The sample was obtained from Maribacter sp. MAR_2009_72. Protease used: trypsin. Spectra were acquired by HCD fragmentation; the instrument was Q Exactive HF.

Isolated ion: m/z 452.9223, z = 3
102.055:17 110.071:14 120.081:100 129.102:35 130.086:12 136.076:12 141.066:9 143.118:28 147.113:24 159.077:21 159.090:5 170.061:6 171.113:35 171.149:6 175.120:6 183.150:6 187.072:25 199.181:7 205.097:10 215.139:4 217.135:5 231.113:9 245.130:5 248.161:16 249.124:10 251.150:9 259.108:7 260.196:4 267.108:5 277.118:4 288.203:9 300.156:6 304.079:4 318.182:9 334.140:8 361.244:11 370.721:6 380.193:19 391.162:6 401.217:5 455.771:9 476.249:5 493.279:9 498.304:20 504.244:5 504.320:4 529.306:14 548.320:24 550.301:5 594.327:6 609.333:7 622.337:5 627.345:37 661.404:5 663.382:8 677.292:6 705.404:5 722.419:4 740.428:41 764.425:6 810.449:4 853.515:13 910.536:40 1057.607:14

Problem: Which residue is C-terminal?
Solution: K (lysine).

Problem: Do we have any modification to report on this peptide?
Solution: No modification to report.

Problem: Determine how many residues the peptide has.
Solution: The peptide has 12 residues.

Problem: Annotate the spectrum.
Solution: {"y1": 147.113, "y2": 248.161, "y3": 361.244, "y4": 498.304, "y5": 627.345, "y6": 740.428, "y6^2": 370.721, "y7": 853.515, "y8": 910.536, "y8^2": 455.771, "y9": 1057.607, "y9^2": 529.306, "y11^2": 622.337, "b2": 171.113, "b3": 300.156, "b5": 504.244, "y1-H2O": 129.102, "y1-NH3": 130.086, "y5-H2O": 609.333, "y6-H2O": 722.419, "a2": 143.118, "a5": 476.249, "internal GE-CO": 159.077, "internal GE": 187.072, "internal FG": 205.097, "internal LT": 215.139, "internal EF-CO": 249.124, "internal HL": 251.150, "internal EF-H2O": 259.108, "internal EH": 267.108, "internal EF": 277.118, "internal FGL": 318.182, "internal GEF": 334.140, "internal IEH": 380.193, "internal GEFG": 391.162, "internal LIEH": 493.279, "immonium E": 102.055, "immonium H": 110.071, "immonium F": 120.081}

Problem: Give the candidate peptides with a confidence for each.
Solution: LGEFGLIEHLTK
Probability: 0.99

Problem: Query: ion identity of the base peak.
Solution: Assignment for m/z 120.081: immonium F, i.e. the immonium ion of phenylalanine.

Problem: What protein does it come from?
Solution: Thiamine-monophosphate kinase (thiL, A0A1H4LCJ3, Maribacter dokdonensis), residues 15 to 26.